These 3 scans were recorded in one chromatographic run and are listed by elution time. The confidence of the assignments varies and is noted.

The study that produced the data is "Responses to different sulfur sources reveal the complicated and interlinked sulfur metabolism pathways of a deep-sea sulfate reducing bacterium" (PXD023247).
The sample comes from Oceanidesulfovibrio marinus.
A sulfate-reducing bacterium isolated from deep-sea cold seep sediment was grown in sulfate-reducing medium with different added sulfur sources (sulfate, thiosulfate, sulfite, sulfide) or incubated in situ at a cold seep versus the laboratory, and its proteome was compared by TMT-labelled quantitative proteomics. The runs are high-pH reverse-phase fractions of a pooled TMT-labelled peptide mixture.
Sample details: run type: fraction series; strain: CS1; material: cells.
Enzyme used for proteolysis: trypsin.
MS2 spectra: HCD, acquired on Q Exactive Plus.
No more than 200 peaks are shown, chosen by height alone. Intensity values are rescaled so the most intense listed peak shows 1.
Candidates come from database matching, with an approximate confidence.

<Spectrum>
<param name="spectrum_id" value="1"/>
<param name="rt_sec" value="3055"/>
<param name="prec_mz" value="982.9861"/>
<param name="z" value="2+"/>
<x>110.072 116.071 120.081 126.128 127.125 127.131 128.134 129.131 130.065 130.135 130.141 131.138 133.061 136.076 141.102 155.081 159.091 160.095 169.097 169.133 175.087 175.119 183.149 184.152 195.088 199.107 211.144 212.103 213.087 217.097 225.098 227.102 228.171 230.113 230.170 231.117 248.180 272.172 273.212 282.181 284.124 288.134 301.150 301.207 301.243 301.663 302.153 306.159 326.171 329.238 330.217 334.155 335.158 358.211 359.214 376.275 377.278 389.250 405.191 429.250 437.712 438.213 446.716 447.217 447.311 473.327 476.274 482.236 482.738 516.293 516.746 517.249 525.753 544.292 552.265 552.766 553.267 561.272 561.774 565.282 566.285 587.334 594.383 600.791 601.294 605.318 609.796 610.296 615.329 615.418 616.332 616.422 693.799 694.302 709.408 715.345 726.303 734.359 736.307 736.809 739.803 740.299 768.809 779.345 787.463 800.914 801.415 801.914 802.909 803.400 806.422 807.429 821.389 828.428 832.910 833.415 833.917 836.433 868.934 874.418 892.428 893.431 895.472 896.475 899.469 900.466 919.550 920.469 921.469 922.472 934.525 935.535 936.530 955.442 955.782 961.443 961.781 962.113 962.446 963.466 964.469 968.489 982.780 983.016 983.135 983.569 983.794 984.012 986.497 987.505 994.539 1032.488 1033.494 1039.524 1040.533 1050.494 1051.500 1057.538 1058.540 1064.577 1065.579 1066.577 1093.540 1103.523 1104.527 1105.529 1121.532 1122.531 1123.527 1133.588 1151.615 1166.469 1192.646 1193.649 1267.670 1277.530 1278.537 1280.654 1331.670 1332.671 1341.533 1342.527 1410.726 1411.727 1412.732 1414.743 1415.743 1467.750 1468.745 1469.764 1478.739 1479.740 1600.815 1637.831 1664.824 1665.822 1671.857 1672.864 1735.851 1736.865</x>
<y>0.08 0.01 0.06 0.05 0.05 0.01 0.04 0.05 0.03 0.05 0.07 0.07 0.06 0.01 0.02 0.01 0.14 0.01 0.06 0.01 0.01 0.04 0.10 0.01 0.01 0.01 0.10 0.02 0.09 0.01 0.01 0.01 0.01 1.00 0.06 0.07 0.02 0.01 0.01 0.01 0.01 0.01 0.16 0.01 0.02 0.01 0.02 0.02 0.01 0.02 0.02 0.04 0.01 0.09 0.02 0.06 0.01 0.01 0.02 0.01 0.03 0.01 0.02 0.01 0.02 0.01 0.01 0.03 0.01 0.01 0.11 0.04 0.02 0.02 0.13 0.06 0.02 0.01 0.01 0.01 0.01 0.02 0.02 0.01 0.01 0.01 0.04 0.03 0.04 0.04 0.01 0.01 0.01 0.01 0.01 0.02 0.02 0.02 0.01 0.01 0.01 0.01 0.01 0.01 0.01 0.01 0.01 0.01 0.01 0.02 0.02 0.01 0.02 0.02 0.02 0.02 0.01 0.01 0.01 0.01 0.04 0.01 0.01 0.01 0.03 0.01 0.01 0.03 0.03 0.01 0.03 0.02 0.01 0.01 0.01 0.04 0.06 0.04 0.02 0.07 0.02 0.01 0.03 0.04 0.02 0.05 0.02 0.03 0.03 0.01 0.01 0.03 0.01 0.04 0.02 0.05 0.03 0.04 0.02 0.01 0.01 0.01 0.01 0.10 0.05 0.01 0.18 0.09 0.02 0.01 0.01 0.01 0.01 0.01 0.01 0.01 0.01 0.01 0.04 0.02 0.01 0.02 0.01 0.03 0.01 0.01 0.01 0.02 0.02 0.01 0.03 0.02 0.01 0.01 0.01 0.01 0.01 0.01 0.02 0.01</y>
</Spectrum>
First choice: (tmt)-VM(ox)EESAASAPIFWAPN - very high, 99%
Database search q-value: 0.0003 | Protein: 4-hydroxy-tetrahydrodipicolinate reductase (dapB, A0ABX6NEU1) | Cleavage: one end was not made by the enzyme
Assignments: y1 (133.06), y2 (230.11), y3 (301.15), b1 (329.24), b2 (476.27), b3 (605.32), b4 (734.36), b5 (821.39), b6 (892.43), b7 (963.47), b8 (1050.49), b9 (1121.53), b11 (1331.67), b12 (1478.74), b13 (1664.82), b14 (1735.85), y2-H2O (212.10), y2-NH3 (213.09), y3-NH3 (284.12), b6-CH4SO (828.43), b6-H2O (874.42), b7-CH4SO (899.47), b8-CH4SO (986.50), b8-H2O (1032.49), b9-CH4SO (1057.54), b9-H2O (1103.52), b11-CH4SO (1267.67), b12-CH4SO (1414.74), b13-CH4SO (1600.82), b14-CH4SO (1671.86), a1 (301.24), a9 (1093.54), AP-CO internal (141.10), AP internal (169.10), PI-CO internal (183.15), PI internal (211.14), API internal (282.18), FW-CO internal (306.16), FW internal (334.16), PIF internal (358.21), FWA internal (405.19), APIF internal (429.25), PIFW internal (544.29), PIFWA internal (615.33), imm. F (120.08), imm. W (159.09), cleaved tag (230.17), tag reporter (126.13), tag reporter (127.13), tag reporter (127.13), tag reporter (128.13), tag reporter (129.13), tag reporter (130.14), tag reporter (130.14), tag reporter (131.14), imm. W 13C (160.10), PI-CO internal 13C (184.15), y2 13C (231.12), FW internal 13C (335.16), PIF internal 13C (359.21), PIFWA internal 13C (616.33), b6 13C (893.43), b7-CH4SO 13C (900.47), b7 13C (964.47), b8-CH4SO 13C (987.51), b8-H2O 13C (1033.49), b8 13C (1051.50), b9-CH4SO 13C (1058.54), b9-H2O 13C (1104.53), b9-H2O 13C2 (1105.53), b9 13C (1122.53), b9 13C2 (1123.53), b11 13C (1332.67), b12-CH4SO 13C (1415.74), b12 13C (1479.74), b13 13C (1665.82), b14-CH4SO 13C (1672.86), b14 13C (1736.87)

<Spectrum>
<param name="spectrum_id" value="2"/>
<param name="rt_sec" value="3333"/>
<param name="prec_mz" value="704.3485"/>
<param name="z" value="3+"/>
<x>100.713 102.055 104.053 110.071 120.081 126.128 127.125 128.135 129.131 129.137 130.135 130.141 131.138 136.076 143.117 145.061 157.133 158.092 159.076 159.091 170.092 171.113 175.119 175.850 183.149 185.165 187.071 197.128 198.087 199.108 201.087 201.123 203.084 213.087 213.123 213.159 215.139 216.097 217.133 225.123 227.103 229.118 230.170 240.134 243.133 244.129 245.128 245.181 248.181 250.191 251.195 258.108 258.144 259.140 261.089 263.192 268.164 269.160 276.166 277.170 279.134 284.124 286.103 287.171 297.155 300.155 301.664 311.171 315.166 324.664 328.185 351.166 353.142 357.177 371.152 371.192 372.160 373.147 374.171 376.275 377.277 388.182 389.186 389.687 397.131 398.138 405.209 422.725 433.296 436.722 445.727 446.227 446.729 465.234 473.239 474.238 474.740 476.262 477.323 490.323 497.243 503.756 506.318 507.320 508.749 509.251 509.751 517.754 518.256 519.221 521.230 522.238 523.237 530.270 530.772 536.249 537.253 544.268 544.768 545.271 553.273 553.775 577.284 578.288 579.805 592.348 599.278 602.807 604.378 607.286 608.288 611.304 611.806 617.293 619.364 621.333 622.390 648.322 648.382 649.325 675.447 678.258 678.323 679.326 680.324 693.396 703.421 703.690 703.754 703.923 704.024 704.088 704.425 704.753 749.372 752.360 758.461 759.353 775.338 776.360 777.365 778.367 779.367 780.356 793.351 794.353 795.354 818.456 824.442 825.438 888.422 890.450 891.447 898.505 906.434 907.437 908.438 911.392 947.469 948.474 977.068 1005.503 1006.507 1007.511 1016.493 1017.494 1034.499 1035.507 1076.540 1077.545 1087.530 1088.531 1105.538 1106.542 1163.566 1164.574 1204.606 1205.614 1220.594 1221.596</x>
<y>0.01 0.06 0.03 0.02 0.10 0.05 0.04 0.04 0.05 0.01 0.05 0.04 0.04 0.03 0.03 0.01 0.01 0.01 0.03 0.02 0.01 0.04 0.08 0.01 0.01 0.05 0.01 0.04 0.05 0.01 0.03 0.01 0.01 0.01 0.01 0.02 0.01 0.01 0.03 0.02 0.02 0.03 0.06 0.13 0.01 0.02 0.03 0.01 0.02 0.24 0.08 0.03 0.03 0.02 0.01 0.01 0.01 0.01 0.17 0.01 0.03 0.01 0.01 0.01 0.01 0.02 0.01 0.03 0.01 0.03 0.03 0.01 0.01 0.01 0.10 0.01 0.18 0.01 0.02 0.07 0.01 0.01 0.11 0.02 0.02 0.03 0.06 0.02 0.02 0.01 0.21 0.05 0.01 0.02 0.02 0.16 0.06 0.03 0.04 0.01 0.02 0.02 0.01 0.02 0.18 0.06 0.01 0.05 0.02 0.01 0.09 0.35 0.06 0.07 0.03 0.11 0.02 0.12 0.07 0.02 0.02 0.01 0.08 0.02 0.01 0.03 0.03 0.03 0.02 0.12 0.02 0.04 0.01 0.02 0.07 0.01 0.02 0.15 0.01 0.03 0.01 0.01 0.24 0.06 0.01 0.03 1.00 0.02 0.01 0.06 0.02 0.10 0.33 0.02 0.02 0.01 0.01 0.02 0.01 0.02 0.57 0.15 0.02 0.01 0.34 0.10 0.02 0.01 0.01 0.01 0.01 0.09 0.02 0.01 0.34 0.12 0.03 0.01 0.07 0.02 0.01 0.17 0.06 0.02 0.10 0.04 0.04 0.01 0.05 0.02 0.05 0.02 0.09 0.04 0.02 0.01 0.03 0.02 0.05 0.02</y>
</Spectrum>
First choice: (tmt)-SEMAELGSAVIDAAMETR selected as M+1 - high, 90%
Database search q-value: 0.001
Assignments: y1 (175.12), y2 (276.17), y3 (405.21), y4 (536.25), y5 (607.29), y6 (678.32), y7 (793.35), y8 (906.43), y9 (1005.50), y10 (1076.54), y11 (1163.57), y12 (1220.59), b3 (577.28), b4 (648.32), b5 (777.37), b6 (890.45), b7 (947.47), b8 (1034.50), b9 (1105.54), b10 (1204.61), y1-NH3 (158.09), y2-NH3 (259.14), y3-NH3 (388.18), y4-NH3 (519.22), y7-H2O (775.34), y8-H2O (888.42), b5-H2O (759.35), b8-H2O (1016.49), b9-H2O (1087.53), a5 (749.37), a8 (1006.51), a9 (1077.55), LG-CO internal (143.12), GS internal (145.06), SA internal (159.08), LG internal (171.11), VI-CO internal (185.17), DA internal (187.07), GSA-H2O internal (198.09), AE internal (201.09), ID-CO internal (201.12), MA internal (203.08), VI internal (213.16), EL-CO internal (215.14), GSA internal (216.10), EL-H2O internal (225.12), ID internal (229.12), LGS-H2O internal (240.13), EL internal (243.13), DAA internal (258.11), LGS internal (258.14), EM internal (261.09), ELG internal (300.16), GSAV internal (315.17), VID internal (328.19), AELG internal (371.19), imm. E (102.06), imm. M (104.05), cleaved tag (230.17), tag reporter (126.13), tag reporter (127.13), tag reporter (128.14), tag reporter (129.13), tag reporter (129.14), tag reporter (130.14), tag reporter (130.14), tag reporter (131.14), y2 13C (277.17), y4 13C (537.25), b3 13C (578.29), y5 13C (608.29), b4 13C (649.33), y6 13C (679.33), y6 13C2 (680.32), b5 13C (778.37), b5 13C2 (779.37), y7 13C (794.35), y7 13C2 (795.35), b6 13C (891.45), y8 13C (907.44), y8 13C2 (908.44), b7 13C (948.47), a8 13C (1007.51), b8-H2O 13C (1017.49), b8 13C (1035.51), b9-H2O 13C (1088.53), b9 13C (1106.54), y11 13C (1164.57), b10 13C (1205.61), y12 13C (1221.60)

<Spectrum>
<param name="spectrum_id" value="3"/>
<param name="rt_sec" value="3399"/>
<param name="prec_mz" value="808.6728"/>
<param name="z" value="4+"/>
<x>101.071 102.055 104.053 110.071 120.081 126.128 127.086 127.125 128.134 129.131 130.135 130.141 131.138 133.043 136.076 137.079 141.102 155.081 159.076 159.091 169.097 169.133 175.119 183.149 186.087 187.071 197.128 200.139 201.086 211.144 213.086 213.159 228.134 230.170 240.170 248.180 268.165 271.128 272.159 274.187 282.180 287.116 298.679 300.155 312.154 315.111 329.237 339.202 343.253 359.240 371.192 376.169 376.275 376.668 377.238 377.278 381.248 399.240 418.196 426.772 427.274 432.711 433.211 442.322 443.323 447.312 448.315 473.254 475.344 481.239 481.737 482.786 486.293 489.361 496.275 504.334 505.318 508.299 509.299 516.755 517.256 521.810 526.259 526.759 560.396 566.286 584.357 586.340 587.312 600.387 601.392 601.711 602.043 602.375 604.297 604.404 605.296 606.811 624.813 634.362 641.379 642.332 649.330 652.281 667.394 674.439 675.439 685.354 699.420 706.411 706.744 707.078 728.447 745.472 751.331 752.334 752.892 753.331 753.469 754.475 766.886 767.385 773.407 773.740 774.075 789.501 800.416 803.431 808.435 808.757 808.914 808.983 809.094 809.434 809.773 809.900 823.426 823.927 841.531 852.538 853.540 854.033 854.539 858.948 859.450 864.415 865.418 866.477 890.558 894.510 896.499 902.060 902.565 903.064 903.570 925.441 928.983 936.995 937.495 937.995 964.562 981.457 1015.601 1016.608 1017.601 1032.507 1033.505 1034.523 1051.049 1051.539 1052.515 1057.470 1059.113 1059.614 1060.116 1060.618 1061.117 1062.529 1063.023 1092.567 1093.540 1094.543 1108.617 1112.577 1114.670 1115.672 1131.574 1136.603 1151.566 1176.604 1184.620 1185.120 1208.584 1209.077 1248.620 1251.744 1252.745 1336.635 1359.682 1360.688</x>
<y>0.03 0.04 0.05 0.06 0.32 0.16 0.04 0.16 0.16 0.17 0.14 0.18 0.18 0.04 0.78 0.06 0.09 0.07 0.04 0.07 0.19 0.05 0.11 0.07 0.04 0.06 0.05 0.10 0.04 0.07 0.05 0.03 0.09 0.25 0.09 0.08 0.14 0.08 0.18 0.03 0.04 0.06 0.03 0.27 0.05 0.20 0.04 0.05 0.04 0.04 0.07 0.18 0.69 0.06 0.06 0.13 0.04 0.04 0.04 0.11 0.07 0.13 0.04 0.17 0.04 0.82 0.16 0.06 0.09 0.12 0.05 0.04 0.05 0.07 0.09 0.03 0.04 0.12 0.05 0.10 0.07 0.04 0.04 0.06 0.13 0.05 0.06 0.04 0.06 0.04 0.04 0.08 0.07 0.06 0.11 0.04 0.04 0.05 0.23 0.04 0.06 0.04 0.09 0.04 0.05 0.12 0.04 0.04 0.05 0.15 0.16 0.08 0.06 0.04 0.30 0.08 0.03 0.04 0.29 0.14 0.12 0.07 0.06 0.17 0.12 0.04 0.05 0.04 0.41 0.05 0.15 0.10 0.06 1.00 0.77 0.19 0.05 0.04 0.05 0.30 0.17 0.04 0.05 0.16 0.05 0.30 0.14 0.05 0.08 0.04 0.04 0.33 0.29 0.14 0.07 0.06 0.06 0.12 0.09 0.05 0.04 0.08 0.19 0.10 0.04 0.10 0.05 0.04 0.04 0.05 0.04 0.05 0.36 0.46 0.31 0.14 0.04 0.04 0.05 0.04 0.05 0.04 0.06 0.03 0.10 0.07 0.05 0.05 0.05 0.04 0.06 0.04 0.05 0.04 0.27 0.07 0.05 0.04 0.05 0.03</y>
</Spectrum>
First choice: (tmt)-NEMM(ox)LPAVLDPW(diox)AGHALYEAANLAK(tmt) - moderate, 80%; or none of these - very low, 20%
Assignments: y1 (376.28), y2 (447.31), y3 (560.40), y4 (674.44), y5 (745.47), y8 (1108.62), y12^3 (496.28), y15^2 (937.00), y17^2 (1051.05), y20^2 (1184.62), b2 (473.25), b3 (604.30), b4 (751.33), b5 (864.42), b7 (1032.51), b8 (1131.57), b10 (1359.68), b17^2 (1062.53), b19^2 (1208.58), b22^2 (1336.64), y5-NH3 (728.45), b5-CH4SO (800.42), PAV internal (268.17), LPA internal (282.18), LPAV internal (381.25), PW(diox)AGHA internal (652.28), imm. E (102.06), imm. M (104.05), imm. H (110.07), imm. Y (136.08), imm. W (159.09), cleaved tag (230.17), tag reporter (126.13), tag reporter (127.13), tag reporter (128.13), tag reporter (129.13), tag reporter (130.14), tag reporter (130.14), tag reporter (131.14), imm. Y 13C (137.08), y1 13C (377.28), y2 13C (448.32), b3 13C (605.30), y4 13C (675.44), b4 13C (752.33), b4 13C2 (753.33), b5 13C (865.42), y15^2 13C (937.50), y15^2 13C2 (938.00), b7 13C (1033.51), b17^2 13C (1063.02), y20^2 13C (1185.12), b19^2 13C (1209.08), b10 13C (1360.69)